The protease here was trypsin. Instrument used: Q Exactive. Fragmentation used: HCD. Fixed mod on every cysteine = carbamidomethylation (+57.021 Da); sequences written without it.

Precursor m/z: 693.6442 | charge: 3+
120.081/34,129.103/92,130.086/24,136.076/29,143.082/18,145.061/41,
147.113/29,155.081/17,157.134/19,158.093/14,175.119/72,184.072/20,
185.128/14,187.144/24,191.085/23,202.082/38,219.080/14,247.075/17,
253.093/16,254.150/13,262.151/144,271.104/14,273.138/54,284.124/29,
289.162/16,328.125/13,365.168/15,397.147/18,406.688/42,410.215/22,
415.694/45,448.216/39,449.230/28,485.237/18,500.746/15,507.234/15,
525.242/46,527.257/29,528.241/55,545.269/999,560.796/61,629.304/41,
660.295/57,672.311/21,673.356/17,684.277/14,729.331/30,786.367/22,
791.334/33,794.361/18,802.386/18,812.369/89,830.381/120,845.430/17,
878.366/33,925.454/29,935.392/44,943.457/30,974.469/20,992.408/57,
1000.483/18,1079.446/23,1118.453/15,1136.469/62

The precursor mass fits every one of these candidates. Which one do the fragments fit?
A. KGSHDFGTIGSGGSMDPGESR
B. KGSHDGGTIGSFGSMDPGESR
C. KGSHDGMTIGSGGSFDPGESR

A

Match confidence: very high, 99%
Annotated peaks:
* 175.119 = y1
* 262.151 = y2
* 448.216 = y4
* 545.269 = y5
* 273.138 = y5++
* 660.295 = y6
* 791.334 = y7
* 878.366 = y8
* 935.392 = y9
* 992.408 = y10
* 1079.446 = y11
* 1136.469 = y12
* 410.215 = b4
* 525.242 = b5
* 672.311 = b6
* 729.331 = b7
* 365.168 = b7++
* 830.381 = b8
* 415.694 = b8++
* 943.457 = b9
* 1000.483 = b10
* 500.746 = b10++
* 158.093 = y1-NH3
* 527.257 = y5-H2O
* 528.241 = y5-NH3
* 1118.453 = y12-H2O
* 507.234 = b5-H2O
* 812.369 = b8-H2O
* 406.688 = b8-H2O++
* 925.454 = b9-H2O
* 802.386 = a8
* 145.061 = GS internal
* 155.081 = PG internal
* 184.072 = GSG-H2O internal
* 191.085 = SM-CO internal
* 202.082 = GSG internal
* 219.080 = SM internal
* 247.075 = MD internal
* 253.093 = HD internal
* 284.124 = PGE internal
* 397.147 = GSHD internal
* 120.081 = imm(F)